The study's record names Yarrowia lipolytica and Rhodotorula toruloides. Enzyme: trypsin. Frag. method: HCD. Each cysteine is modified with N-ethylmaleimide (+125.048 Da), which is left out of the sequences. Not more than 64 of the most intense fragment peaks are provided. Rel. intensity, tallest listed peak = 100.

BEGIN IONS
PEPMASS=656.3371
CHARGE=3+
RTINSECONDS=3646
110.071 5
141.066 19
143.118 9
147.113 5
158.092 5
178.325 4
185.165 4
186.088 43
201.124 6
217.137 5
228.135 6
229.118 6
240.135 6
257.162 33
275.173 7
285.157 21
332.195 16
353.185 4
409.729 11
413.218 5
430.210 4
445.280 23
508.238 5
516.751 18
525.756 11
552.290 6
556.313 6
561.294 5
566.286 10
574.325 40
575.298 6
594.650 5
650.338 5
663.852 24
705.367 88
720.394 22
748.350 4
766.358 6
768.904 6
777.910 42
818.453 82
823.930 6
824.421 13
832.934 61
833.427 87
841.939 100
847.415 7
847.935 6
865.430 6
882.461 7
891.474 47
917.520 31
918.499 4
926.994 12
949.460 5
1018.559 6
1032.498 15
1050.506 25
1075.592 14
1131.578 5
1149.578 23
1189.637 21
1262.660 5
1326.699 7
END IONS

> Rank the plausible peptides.
GGAVQDIHNGTVLMELGGAK (confidence 0.99)

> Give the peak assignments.
mz,ion
147.113,y1
275.173,y3
332.195,y4
445.280,y5
574.325,y6
705.367,y7
353.185,y7++
818.453,y8
409.729,y8++
917.520,y9
1018.559,y10
1075.592,y11
1189.637,y12
1326.699,y13
663.852,y13++
720.394,y14++
777.910,y15++
841.939,y16++
891.474,y17++
594.650,y17+++
926.994,y18++
186.088,b3
285.157,b4
413.218,b5
949.460,b10
1050.506,b11
525.756,b11++
1149.578,b12
575.298,b12++
1262.660,b13
201.124,y2-NH3
257.162,y3-H2O
556.313,y6-H2O
768.904,y15-H2O++
832.934,y16-H2O++
833.427,y16-NH3++
882.461,y17-H2O++
1032.498,b11-H2O
516.751,b11-H2O++
1131.578,b12-H2O
566.286,b12-H2O++
158.092,a3
650.338,prec-H2O+++
228.135,internal-VQ
229.118,internal-DI
110.071,imm H